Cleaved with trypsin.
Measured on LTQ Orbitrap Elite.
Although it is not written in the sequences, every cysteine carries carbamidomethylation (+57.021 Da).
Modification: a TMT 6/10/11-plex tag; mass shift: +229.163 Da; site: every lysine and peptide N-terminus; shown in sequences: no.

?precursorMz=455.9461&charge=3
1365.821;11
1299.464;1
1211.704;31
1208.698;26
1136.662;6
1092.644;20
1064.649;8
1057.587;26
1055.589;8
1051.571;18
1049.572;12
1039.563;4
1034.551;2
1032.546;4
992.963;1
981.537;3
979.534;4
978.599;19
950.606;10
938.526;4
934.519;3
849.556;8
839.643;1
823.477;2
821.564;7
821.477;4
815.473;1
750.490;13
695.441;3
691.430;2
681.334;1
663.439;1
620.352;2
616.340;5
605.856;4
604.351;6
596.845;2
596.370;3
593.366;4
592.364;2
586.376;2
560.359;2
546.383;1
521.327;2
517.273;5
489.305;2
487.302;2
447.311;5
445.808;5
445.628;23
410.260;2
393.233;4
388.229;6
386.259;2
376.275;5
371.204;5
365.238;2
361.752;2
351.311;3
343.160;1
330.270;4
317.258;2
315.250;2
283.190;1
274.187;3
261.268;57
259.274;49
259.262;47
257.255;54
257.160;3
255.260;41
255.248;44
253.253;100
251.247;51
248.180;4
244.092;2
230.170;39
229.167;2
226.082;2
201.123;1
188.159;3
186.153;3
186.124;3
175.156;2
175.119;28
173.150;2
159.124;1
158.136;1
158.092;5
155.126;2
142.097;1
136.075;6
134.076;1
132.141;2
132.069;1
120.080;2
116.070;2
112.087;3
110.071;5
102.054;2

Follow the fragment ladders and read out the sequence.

The 3+ precursor ion, m/z 455.9461, has neutral mass 1364.816 Da.

In the y series, reading runs from the C-terminus and begins at water plus a proton (19.018):
y1 175.119: +156.101 = R
y2 274.187: +99.068 = V
y3 388.229: +114.042 = N
y4 517.273: +129.044 = E
y5 616.340: +99.067 = V
Whole peptide (MH+) minus the last y ion: 749.48 = a gap that fits K(+229.16) + Y, after taking off the terminal +229.16 (order open)

We read the b series from the N-terminus, starting from a proton (1.007):
b1 393.233: +392.226 = Y with the terminal +229.16
b2 750.490: +357.257 = K(+229.16)
b3 849.556: +99.066 = V
b4 978.599: +129.043 = E
b5 1092.644: +114.045 = N
From the final b ion to the full peptide (MH+, water subtracted): 255.17 = a gap that fits R + V (order open)

The assignment is YKVENVR, and calculation gives its mass as 1364.818 Da.

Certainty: 99%
Ion assignments:
- 102.054: Imm-E
- 112.087: Imm-R-NH3
- 136.075: Imm-Y
- 158.092: y1-NH3
- 175.119: y1
- 230.170: tag ion
- 257.160: y2-NH3
- 274.187: y2
- 365.238: a1
- 371.204: y3-NH3
- 388.229: y3
- 393.233: b1
- 487.302: y6^2
- 517.273: y4
- 616.340: y5
- 750.490: b2
- 821.564: a3
- 849.556: b3
- 950.606: a4
- 978.599: b4
- 1064.649: a5
- 1092.644: b5
- 1365.821: prec